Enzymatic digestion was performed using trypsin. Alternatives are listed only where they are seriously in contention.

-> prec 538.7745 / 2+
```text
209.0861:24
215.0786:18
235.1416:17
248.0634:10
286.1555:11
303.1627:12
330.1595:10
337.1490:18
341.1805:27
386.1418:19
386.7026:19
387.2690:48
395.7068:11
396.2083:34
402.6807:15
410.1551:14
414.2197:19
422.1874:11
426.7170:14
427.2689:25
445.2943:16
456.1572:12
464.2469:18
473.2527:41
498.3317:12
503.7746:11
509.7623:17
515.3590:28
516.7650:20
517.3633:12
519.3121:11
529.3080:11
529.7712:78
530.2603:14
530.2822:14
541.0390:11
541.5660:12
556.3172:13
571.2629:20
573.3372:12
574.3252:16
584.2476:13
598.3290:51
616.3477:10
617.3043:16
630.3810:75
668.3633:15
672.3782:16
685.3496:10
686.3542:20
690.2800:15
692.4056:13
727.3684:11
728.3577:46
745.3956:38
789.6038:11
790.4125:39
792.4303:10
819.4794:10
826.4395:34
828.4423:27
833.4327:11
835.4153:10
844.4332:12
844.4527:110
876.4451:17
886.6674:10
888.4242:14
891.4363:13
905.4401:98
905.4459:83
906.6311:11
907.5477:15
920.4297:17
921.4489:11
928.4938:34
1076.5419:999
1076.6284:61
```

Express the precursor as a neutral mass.
1075.534 Da, obtained as 2 × (m/z − 1.00728).

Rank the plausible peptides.
  MTVEGDLRR 98%

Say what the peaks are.
mz,ion
616.3477,y5
745.3956,y6
844.4527,y7
473.2527,y8²⁺
728.3577,y6-NH3
826.4395,y7-H2O
414.2197,y7-NH3²⁺
928.4938,y8-NH3
464.2469,y8-H2O²⁺
529.7712,parent-H2O²⁺
530.2603,parent-NH3²⁺

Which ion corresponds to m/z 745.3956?
m/z 745.3956 is labelled y6, which refers to the last 6 residues (EGDLRR), charge 1+.

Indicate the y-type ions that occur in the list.
y5, y6, y7 and y8.